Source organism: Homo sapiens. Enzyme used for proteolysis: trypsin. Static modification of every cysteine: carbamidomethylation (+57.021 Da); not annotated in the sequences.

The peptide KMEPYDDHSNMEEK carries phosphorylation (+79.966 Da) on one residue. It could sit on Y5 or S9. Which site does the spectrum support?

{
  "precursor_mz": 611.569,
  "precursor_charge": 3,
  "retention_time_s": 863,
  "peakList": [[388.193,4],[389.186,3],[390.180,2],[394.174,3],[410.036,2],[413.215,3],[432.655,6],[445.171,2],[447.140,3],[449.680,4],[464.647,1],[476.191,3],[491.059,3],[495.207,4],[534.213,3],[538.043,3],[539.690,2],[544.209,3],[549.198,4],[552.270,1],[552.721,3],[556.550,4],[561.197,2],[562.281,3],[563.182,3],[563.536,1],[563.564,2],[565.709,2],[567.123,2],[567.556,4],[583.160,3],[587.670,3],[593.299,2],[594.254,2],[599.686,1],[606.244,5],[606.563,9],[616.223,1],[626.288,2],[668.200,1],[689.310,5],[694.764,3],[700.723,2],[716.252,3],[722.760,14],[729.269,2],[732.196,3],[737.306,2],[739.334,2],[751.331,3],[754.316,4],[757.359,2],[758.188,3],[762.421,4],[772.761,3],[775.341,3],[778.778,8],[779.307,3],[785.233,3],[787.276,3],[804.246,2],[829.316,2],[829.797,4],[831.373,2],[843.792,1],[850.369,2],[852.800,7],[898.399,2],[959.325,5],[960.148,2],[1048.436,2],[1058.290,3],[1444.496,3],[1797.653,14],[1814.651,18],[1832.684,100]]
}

When tested against y8^2 at 495.207, y9^2 at 552.721 and b7 at 959.325, the placement at Y5 holds and the placement at S9 does not. The modification resides on Y5; written in full, KMEPY(ph)DDHSNMEEK.

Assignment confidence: high, 99%
Interpreted peaks: 389.186 = b3; 495.207 = y8^2; 539.690 = b8-H2O^2; 544.209 = y9-NH3^2; 552.721 = y9^2; 722.760 = y11^2; 729.269 = b5; 737.306 = y6; 778.778 = y12-NH3^2; 787.276 = y12^2; 843.792 = b13^2; 852.800 = y13^2; 959.325 = b7; 1444.496 = y11; 1832.684 = parent